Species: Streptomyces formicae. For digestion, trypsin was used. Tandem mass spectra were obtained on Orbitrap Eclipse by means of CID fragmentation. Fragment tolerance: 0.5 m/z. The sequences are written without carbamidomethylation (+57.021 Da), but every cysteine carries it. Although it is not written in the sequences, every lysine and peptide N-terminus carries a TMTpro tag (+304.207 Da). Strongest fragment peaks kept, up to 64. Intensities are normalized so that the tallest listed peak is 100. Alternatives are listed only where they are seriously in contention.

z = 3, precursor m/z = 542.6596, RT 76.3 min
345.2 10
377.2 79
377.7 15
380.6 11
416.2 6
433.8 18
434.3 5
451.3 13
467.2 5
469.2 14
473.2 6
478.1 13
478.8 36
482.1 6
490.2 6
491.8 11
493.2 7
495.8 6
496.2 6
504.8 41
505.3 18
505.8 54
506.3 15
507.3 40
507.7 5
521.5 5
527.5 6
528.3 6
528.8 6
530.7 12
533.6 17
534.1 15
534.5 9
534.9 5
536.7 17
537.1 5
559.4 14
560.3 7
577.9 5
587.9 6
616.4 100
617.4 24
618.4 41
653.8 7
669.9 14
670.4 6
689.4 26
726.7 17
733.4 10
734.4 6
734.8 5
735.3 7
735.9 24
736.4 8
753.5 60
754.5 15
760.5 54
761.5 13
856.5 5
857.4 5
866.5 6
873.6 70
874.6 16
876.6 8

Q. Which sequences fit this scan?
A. LAEAALHGSALLR
Confidence: high, 99%
Runners-up: none in contention

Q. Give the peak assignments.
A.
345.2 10 unknown
377.2 79 y7++
377.7 15 unknown
380.6 11 unknown
416.2 6 unknown
433.8 18 y8++
434.3 5 unknown
451.3 13 unknown
467.2 5 unknown
469.2 14 y9++
473.2 6 unknown
478.1 13 unknown
478.8 36 unknown
482.1 6 unknown
490.2 6 unknown
491.8 11 unknown
493.2 7 unknown
495.8 6 unknown
496.2 6 unknown
504.8 41 y10++
505.3 18 unknown
505.8 54 b7++
506.3 15 unknown
507.3 40 unknown
507.7 5 unknown
521.5 5 unknown
527.5 6 unknown
528.3 6 unknown
528.8 6 unknown
530.7 12 unknown
533.6 17 unknown
534.1 15 unknown
534.5 9 unknown
534.9 5 unknown
536.7 17 precursor-H2O+++
537.1 5 unknown
559.4 14 y5
560.3 7 unknown
577.9 5 b9++
587.9 6 unknown
616.4 100 y6
617.4 24 y6 13C
618.4 41 b3
653.8 7 unknown
669.9 14 b11++
670.4 6 unknown
689.4 26 b4
726.7 17 b12++
733.4 10 unknown
734.4 6 unknown
734.8 5 unknown
735.3 7 unknown
735.9 24 unknown
736.4 8 y7-NH3
753.5 60 y7
754.5 15 y7 13C
760.5 54 b5
761.5 13 b5 13C
856.5 5 unknown
857.4 5 unknown
866.5 6 y8
873.6 70 b6
874.6 16 b6 13C
876.6 8 unknown

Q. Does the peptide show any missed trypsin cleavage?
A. Missed cleavages: none.

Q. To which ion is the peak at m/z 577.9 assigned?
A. That's b9++ at m/z 577.9, in other words the first 9 residues (LAEAALHGS), charge 2+.

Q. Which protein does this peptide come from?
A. Oxidoreductase in 4-hydroxyproline catabolic gene cluster (KY5_6955c, A0A291QKI4), residues 233 to 245.

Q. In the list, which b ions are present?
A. b3, b4, b5, b6, b7, b9, b11 and b12.